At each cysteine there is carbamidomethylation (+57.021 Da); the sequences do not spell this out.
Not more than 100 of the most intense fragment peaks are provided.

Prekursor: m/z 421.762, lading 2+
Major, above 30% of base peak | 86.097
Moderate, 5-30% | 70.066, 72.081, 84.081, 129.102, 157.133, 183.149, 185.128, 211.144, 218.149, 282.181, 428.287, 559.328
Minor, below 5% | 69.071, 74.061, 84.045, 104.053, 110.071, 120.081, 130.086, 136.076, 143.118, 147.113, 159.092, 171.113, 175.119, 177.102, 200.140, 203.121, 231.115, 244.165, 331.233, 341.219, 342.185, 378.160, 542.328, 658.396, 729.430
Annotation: 147.113: y1, 218.149: y2, 331.233: y3, 428.287: y4, 559.328: y5, 658.396: y6, 729.430: y7, 185.128: b2, 129.102: y1-H2O, 130.086: y1-NH3, 200.140: y2-H2O, 157.133: a2, 143.118: int AV-CO, 171.113: int AV, 183.149: int PI-CO, 203.121: int VM-CO, 211.144: int PI, 231.115: int VM, 282.181: int PIA, 342.185: int MPI, 70.066: imm(P), 72.081: imm(V), 84.081: imm(K-NH3), 86.097: imm(L/I), 104.053: imm(M)
Likeliest peptide: IAVMPIAK
Estimated confidence: firm, 99%
Other contenders: -
Modified residues: none | Chemical formula: C39H71N9O9S | Intensity explained: 89% | Bonds covered: 7 of 7 | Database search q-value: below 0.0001 | Measured neutral mass: 841.509 Da

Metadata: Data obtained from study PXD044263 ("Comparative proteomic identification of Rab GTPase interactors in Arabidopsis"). Sample from Arabidopsis thaliana. The sample: strain: Col-0; material: roots; treatment: naphthyl acetic acid; dose: 5 µM; time: 3 days after treatment (17 days growth); medium: 0.3x Murashige and Skoog, 1% sucrose, liquid; extract: anti-GFP co-immunoprecipitation of crosslinked microsomes. Peptides were generated by digestion with trypsin. Spectrometer: Q Exactive.